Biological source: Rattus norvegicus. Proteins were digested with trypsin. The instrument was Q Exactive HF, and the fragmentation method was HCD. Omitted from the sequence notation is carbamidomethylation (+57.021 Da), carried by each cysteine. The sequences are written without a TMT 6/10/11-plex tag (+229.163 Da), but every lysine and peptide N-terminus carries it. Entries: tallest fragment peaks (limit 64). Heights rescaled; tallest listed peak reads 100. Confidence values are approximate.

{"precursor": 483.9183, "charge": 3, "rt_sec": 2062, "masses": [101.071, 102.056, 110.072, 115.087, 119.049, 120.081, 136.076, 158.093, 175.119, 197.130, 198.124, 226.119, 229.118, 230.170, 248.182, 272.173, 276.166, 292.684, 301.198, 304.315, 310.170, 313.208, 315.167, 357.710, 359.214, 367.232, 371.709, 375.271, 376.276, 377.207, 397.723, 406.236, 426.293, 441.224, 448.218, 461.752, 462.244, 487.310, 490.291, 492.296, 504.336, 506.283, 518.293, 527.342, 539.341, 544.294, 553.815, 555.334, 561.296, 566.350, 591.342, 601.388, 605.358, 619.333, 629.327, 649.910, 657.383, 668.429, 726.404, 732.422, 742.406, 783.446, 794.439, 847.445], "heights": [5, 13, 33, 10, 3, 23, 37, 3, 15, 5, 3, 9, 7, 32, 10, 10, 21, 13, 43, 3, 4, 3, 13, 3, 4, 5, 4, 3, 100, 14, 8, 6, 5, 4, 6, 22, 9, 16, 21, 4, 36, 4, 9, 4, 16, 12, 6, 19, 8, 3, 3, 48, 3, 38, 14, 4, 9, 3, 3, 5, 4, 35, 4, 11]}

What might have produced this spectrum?
HFDLM[Oxidation]IGDTR
How sure: 99%
Not ruled out: -

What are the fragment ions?
110.07: imm H
120.08: imm F
158.09: y1-NH3
175.12: y1
230.17: tag ion
276.17: y2
315.17: b3^2
367.23: b1
371.71: b4^2
448.22: y4
561.30: y5
629.33: b3
742.41: b4
Probable co-eluting peptide: M[Oxidation]LEIDPQK, charge 3, m/z 483.28; its peaks: y1 376.28, b2 490.29, y2 504.34, y3 601.39, b3 619.33, b4 732.42, b5 847.45